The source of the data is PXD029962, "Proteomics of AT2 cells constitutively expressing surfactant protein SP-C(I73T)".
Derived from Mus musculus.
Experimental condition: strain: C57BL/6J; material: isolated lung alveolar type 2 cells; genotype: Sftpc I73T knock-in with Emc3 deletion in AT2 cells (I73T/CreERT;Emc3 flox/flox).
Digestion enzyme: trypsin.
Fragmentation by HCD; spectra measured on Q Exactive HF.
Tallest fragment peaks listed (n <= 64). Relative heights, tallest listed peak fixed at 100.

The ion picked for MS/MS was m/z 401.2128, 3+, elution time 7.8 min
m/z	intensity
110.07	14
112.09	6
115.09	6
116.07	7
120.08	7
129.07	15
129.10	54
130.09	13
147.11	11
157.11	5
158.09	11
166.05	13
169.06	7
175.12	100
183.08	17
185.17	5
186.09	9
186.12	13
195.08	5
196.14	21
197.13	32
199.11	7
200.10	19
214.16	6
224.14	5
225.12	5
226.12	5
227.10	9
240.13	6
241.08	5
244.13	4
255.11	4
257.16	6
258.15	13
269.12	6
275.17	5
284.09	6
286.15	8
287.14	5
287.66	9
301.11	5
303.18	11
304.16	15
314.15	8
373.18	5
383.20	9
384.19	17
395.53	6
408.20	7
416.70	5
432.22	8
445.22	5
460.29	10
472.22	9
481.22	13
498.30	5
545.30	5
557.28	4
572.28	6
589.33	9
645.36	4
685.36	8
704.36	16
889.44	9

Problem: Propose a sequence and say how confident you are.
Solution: AQLGQDEGKQK (0.99)

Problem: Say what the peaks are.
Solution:
- y1-H2O+, 129.10
- y1-NH3+, 130.09
- y1+, 147.11
- b2-NH3+, 183.08
- b2+, 200.10
- y2-H2O+, 257.16
- y2-NH3+, 258.15
- y2+, 275.17
- y7-NH3++, 408.20
- y8++, 445.22
- y4+, 460.29
- y10-NH3++, 557.28
- y5+, 589.33
- y6+, 704.36
- y8+, 889.44